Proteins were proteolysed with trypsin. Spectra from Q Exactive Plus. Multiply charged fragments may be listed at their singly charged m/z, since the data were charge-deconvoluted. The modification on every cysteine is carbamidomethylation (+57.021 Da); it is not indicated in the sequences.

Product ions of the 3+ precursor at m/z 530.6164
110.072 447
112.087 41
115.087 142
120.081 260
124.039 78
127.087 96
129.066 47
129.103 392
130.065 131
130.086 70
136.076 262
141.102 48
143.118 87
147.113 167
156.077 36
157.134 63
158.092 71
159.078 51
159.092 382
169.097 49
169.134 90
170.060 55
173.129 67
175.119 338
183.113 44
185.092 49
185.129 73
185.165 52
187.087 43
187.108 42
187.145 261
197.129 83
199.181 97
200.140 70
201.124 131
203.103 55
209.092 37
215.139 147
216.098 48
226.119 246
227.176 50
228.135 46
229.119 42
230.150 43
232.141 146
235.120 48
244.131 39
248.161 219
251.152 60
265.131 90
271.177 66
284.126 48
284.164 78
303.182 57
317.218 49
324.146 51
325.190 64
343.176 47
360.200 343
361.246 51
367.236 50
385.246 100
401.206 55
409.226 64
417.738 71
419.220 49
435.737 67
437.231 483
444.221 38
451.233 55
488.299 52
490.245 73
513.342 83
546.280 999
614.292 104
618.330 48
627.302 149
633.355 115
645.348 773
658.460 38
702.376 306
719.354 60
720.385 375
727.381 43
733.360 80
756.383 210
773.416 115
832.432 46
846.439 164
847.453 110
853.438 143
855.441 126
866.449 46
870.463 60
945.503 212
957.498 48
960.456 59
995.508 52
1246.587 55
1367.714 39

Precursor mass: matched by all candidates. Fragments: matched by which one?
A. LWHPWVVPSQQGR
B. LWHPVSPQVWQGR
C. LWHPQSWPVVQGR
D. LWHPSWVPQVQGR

Candidate B. How many b and y ions does each candidate match? 6 for A, 14 for B, 4 for C and 4 for D.

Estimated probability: 99%
Peak assignments:
y1 175.119
y2 232.141
y3 360.200
y4 546.280
y5 645.348
y6 773.416
y7 870.463
y7++ 435.737
y8 957.498
b3 437.231
b5 633.355
b6 720.385
b7++ 409.226
b8 945.503
y1-NH3 158.092
y3-NH3 343.176
y4-NH3++ 265.131
y6-NH3 756.383
y7-NH3 853.438
b3-H2O 419.220
b6-H2O 702.376
internal VS-H2O 169.097
internal PV-CO 169.134
internal SP 185.092
internal VS 187.108
internal PV 197.129
internal QV-CO 200.140
internal PQ 226.119
internal QV 228.135
internal HP 235.120
internal PVS 284.164
internal WH 324.146
internal PQV 325.190
imm H 110.072
imm R-NH3 112.087
imm W 159.092